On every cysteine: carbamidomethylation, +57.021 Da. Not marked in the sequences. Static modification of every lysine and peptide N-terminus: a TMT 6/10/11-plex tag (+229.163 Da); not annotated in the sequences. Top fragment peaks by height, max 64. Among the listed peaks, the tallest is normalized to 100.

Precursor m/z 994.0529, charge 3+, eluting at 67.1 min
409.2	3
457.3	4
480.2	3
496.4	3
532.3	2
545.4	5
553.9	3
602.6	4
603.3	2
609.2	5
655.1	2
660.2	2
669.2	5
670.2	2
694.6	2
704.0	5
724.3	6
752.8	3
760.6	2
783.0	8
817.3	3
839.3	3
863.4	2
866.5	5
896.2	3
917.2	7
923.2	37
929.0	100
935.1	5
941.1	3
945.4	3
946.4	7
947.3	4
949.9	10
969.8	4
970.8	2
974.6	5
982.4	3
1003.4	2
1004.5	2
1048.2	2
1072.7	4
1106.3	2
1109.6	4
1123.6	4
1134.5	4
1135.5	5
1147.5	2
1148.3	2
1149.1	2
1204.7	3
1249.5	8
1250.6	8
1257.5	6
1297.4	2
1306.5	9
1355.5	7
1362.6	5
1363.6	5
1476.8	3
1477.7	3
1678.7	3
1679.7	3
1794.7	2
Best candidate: INPDNYGMDLNSDDS[Phospho]T[Phospho]DDEAHPR
ID confidence: good, 95%
Molecular formula: C112[13C]4H177N32[15N]O53P2S; Theoretical neutral mass: 2979.1470 Da; Error: -3.4 ppm; Intensity explained: 28%; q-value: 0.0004; Protein: Inner centromere protein (INCENP, Q9NQS7); Taxon: Homo sapiens; Precursor neutral mass: 2979.137 Da
Peak annotations: 409.2 y(3), 457.3 b(2), 480.2 y(4), 602.6 y(10)-98(2+), 609.2 y(5), 669.2 b(4), 670.2 b(4) M+1, 704.0 y(12)-98(2+), 724.3 y(6), 752.8 y(12)(2+), 760.6 y(13)-98(2+), 817.3 y(14)-98(2+), 839.3 y(7), 866.5 y(14)(2+), 946.4 b(6), 947.3 b(6) M+1, 1003.4 b(7), 1134.5 b(8), 1249.5 b(9), 1306.5 b(21)-98(2+), 1362.6 b(10), 1363.6 b(10) M+1, 1476.8 b(11), 1477.7 b(11) M+1, 1678.7 b(13), 1679.7 b(13) M+1

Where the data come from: The sample under study is from Homo sapiens. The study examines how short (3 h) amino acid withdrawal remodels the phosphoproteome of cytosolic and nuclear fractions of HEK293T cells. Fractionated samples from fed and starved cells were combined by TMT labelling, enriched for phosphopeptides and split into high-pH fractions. Sample conditions: strain: HEK293T; material: cells; extract: phosphopeptide enrichment (Fe-NTA); fraction: 3. Cleavage enzyme: trypsin. Spectra were acquired by CID fragmentation; the instrument was Orbitrap Fusion Lumos. Fragments were measured at unit resolution, so match them within 0.5 m/z.